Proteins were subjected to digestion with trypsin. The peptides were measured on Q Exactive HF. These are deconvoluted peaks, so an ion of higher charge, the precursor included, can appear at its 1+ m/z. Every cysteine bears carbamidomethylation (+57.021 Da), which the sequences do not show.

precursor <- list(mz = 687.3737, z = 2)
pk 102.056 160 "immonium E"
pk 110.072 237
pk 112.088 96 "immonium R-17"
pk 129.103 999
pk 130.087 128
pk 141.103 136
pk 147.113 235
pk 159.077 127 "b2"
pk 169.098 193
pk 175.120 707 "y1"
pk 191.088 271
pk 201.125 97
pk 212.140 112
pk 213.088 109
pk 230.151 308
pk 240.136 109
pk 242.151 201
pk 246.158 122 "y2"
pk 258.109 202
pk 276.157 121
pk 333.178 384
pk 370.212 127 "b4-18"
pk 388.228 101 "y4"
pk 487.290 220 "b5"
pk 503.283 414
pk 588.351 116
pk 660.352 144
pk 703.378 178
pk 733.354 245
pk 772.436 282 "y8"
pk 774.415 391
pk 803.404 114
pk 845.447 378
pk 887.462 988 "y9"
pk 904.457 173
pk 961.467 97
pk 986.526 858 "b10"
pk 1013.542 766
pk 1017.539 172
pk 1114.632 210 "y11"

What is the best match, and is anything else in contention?
SATKVDAEAIAAAR [99%]

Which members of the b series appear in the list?
b2, b5 and b10.